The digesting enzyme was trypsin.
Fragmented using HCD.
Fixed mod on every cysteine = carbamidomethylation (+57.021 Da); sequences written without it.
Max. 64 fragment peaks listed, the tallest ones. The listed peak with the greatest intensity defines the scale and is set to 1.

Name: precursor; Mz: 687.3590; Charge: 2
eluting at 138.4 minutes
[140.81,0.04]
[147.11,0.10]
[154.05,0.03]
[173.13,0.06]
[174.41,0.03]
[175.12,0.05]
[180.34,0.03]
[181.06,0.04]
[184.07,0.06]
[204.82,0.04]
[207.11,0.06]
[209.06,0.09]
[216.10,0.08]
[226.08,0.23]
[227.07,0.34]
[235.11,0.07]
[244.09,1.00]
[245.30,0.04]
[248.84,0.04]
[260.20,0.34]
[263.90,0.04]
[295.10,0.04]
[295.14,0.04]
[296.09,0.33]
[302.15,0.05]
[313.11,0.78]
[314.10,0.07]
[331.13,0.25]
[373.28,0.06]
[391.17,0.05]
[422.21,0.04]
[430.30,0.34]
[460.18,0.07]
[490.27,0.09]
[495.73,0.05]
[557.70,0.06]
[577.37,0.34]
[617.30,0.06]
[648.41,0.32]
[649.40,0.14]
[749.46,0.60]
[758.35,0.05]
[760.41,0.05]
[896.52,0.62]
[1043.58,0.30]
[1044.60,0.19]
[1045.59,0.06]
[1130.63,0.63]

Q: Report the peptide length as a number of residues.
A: Residues: 12.

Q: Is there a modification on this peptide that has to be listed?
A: No, none.

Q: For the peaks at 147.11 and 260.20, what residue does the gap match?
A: gap=113.09; residue=leucine or isoleucine (L/I); residue mass=113.08

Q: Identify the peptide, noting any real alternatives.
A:
1. DQSFFTAFGILK (99%)

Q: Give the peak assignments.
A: b2 244.09; b3-18 313.11; y10 1130.63; y8 896.52; y7 749.46; y4 430.30; b2-17 227.07; y2 260.20; y5 577.37; y6 648.41; b3 331.13; b2-18 226.08; y1 147.11; a2 216.10; int SF 235.11; b4-18 460.18; b3-17 314.10; int SF-28 207.11; y3 373.28; int FF 295.14

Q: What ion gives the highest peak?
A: The ion b2 gives the peak at m/z 244.09; it corresponds to the first 2 residues (DQ), charge 1+.